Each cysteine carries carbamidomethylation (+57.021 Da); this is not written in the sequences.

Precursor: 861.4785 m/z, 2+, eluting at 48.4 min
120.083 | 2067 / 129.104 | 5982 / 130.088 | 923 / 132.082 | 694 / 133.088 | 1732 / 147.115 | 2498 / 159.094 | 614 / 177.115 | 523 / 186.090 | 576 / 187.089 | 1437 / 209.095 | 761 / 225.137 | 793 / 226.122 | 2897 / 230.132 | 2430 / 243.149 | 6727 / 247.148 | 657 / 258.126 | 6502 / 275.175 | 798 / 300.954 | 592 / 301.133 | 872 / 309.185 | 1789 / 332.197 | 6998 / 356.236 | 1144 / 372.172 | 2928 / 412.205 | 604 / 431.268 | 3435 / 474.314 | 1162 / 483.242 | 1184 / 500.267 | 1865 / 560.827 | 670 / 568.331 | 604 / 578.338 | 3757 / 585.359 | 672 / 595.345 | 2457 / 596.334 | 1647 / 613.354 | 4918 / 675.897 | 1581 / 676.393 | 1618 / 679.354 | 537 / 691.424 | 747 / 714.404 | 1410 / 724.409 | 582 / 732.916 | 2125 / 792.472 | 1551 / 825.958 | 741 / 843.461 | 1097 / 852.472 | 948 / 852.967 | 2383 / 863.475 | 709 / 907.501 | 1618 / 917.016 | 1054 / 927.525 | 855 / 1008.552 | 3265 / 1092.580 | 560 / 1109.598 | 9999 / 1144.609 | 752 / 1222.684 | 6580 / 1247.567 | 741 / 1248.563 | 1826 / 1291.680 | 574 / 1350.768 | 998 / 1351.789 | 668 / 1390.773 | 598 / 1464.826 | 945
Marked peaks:
147.115 y_1
275.175 y_2
332.197 y_3
431.268 y_4
578.338 y_5
691.424 y_6
792.472 y_7
907.501 y_8
1008.552 y_9
1109.598 y_10
1222.684 y_11
675.897 y_12^2
1464.826 y_13
732.916 y_13^2
825.958 y_14^2
258.126 b_2
372.172 b_3
500.267 b_4
613.354 b_5
714.404 b_6
1144.609 b_10
1291.680 b_11
129.104 y_1-H2O
130.088 y_1-NH3
1092.580 y_10-NH3
724.409 y_13-NH3^2
483.242 b_4-NH3
595.345 b_5-H2O
230.132 a_2
585.359 a_5
852.472 parent-H2O^2
852.967 parent-NH3^2
186.090 int(GQ)
243.149 int(NK)
247.148 int(FV)
301.133 int(WN)
356.236 int(NKL)
120.083 Imm-F
159.094 Imm-W
676.393 y_12^2 13C
ID: AWNKLTTDTIFVGQK
Estimated confidence: confident
Formula: C79H124N20O23
Theoretical neutral mass: 1720.9148 Da
Intensity explained: 80%
Bond coverage: 14 of 14
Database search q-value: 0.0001
Observed mass: 1720.942 Da
Residues whose order the peaks leave open: none

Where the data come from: Conditions of this sample: material: bacterial cells; medium: meat simulation medium; time: exponential growth phase. The enzyme used for digestion was trypsin. Run on Q Exactive HF-X, fragmented with HCD.